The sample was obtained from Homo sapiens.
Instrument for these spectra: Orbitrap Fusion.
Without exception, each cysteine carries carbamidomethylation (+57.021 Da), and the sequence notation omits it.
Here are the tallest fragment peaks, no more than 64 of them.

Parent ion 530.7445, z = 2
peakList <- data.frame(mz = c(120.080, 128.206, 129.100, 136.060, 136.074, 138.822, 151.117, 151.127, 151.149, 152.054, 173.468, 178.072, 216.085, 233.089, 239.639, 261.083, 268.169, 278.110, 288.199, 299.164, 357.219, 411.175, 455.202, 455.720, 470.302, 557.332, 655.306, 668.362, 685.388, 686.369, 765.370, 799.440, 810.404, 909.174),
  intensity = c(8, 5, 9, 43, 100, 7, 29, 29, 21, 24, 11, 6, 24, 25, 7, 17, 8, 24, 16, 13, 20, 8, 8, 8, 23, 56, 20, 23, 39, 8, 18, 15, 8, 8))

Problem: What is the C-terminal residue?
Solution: It is arginine (R).

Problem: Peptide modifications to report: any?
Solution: Yes, it is modified: phosphorylation on S6.

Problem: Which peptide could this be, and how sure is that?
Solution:
  YNQSIS[Phospho]LR, probability 99%

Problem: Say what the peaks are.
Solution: 136.074 is immonium Y, 261.083 is b2-NH3, 278.110 is b2, 288.199 is y2, 357.219 is y3-H3PO4, 455.202 is y3, 470.302 is y4-H3PO4, 557.332 is y5-H3PO4, 655.306 is y5, 685.388 is y6-H3PO4, 765.370 is y6-H2O, 799.440 is y7-H3PO4

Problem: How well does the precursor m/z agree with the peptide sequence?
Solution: The theoretical value, m/z 530.7448, yields a relative error of -0.5 ppm.

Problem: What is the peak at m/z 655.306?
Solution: Identity of m/z 655.306: y5 - the last 5 residues (SISLR), charge 1+.

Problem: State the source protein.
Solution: Solute carrier family 53 member 1 (XPR1, Q9UBH6), residues 663 to 670.

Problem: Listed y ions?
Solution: y2, y3 and y5.